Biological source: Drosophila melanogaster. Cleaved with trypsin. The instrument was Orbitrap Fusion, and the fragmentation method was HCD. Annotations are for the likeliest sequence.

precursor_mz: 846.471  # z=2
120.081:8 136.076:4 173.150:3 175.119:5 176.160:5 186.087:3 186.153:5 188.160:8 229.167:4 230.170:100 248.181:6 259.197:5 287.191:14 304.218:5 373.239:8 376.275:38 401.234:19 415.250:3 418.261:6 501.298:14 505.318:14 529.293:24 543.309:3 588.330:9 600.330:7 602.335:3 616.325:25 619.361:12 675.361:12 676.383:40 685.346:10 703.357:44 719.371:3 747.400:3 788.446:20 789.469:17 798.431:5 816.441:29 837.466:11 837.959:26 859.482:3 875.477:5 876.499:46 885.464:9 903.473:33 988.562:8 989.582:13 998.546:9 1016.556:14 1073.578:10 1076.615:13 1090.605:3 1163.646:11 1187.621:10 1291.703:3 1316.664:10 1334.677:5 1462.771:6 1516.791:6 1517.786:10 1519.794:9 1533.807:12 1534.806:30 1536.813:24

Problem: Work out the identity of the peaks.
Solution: 376.275 -> y1 +K[+229.1629] | 505.318 -> y2 +E | 619.361 -> y3 +N | 676.383 -> y4 +G | 789.469 -> y5 +L | 876.499 -> y6 +S | 989.582 -> y7 +I | 1076.615 -> y8 +S | 1163.646 -> y9 +S | 1291.703 -> y10 +Q | 287.191 -> b1 +[+229.1629]-G | 401.234 -> b2 +N | 529.293 -> b3 +Q | 616.325 -> b4 +S | 703.357 -> b5 +S | 816.441 -> b6 +I | 903.473 -> b7 +S | 1016.556 -> b8 +L | 1073.578 -> b9 +G | 1187.621 -> b10 +N | 1316.664 -> b11 +E | 602.335 -> y3-NH3 | 685.346 -> b5-H2O | 798.431 -> b6-H2O | 885.464 -> b7-H2O | 998.546 -> b8-H2O | 259.197 -> a1 | 373.239 -> a2 | 501.298 -> a3 | 588.330 -> a4 | 675.361 -> a5 | 788.446 -> a6 | 875.477 -> a7 | 988.562 -> a8 | 837.466 -> parent-H2O(2+) | 837.959 -> parent-NH3(2+) | 230.170 -> intact tag

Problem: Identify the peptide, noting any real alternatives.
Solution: [+229.1629]-GNQSSISLGNEK[+229.1629] - 0.99

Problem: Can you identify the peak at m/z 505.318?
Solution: For m/z 505.318, the assignment is y2: the last 2 residues (EK), charge 1+.